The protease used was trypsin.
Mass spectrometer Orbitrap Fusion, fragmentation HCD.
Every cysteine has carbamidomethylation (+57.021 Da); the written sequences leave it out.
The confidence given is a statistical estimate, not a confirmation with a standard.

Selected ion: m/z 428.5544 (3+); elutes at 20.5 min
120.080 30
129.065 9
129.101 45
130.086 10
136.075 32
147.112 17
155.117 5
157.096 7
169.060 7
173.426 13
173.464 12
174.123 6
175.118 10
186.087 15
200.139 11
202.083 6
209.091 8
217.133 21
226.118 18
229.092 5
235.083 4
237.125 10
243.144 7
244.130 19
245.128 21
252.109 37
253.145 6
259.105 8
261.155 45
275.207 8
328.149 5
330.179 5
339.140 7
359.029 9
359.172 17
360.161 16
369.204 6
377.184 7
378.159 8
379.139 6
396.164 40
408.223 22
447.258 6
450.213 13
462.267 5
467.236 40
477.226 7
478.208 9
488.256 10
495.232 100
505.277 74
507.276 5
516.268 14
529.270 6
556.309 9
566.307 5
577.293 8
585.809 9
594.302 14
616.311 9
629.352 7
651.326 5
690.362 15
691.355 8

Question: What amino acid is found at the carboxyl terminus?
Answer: K, that is, lysine.

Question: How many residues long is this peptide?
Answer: The peptide has 12 residues.

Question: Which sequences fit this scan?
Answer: HNSGVVGQPFNK
ID confidence: high, 99%

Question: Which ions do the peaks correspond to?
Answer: 120.080 (immonium F); 129.101 (y1-H2O); 130.086 (y1-NH3); 147.112 (y1); 157.096 (int(GV)); 186.087 (int(GQ)); 202.083 (int(NS)); 217.133 (int(PF-CO)); 226.118 (int(QP)); 235.083 (b2-NH3); 243.144 (y2-H2O); 244.130 (y2-NH3); 245.128 (int(PF)); 252.109 (b2); 253.145 (y4(2+)); 259.105 (int(NSG)); 261.155 (y2); 339.140 (b3); 359.172 (int(PFN)); 378.159 (b4-H2O); 379.139 (b4-NH3); 396.164 (b4); 408.223 (y3); 467.236 (a5); 477.226 (b5-H2O); 478.208 (b5-NH3); 488.256 (y4-NH3); 495.232 (b5); 505.277 (y4); 566.307 (a6); 594.302 (b6); 616.311 (y5-NH3); 651.326 (b7); 690.362 (y6)

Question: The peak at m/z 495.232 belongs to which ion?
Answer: Ion b5 is the peak at m/z 495.232: the first 5 residues (HNSGV), charge 1+.

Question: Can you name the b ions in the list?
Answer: b2, b3, b4, b5, b6 and b7.

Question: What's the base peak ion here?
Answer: The signal at m/z 495.232 corresponds to b5, namely the first 5 residues (HNSGV), charge 1+.